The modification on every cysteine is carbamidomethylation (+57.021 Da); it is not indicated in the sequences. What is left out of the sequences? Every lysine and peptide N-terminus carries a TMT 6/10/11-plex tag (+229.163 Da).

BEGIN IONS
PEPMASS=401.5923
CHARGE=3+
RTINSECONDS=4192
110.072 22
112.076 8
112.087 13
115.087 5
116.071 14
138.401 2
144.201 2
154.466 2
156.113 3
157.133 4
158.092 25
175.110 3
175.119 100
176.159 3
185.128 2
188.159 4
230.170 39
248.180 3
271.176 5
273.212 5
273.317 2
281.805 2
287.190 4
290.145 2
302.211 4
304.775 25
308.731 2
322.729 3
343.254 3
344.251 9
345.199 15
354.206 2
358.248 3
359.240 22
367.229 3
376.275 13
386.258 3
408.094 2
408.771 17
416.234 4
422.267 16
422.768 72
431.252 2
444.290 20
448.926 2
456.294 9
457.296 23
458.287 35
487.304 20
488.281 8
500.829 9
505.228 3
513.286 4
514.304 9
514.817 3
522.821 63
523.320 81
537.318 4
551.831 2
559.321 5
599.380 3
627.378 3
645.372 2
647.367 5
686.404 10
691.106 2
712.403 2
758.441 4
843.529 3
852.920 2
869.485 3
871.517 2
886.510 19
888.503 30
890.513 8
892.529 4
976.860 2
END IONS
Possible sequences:
1) GKAEALR, probability 0.98
Modifications: only the fixed ones; Precursor mass error: +0.2 ppm; Explained intensity: 37%; Precursor neutral mass: 1201.755 Da; Order taken from the database: none
Assignments:
112.087	imm R-NH3
158.092	y1-NH3
175.119	y1
230.170	intact tag
271.176	y2-NH3
287.190	b1
322.729	b2²⁺
358.248	b3²⁺
359.240	y3
422.768	b4²⁺
458.287	b5²⁺
488.281	y4
559.321	y5

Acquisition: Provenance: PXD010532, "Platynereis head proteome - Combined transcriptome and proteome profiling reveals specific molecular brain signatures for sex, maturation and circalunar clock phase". The analysed material came from Platynereis dumerilii. Digestion enzyme: trypsin. The peptide ions were fragmented by HCD; the mass spectrometer was Q Exactive.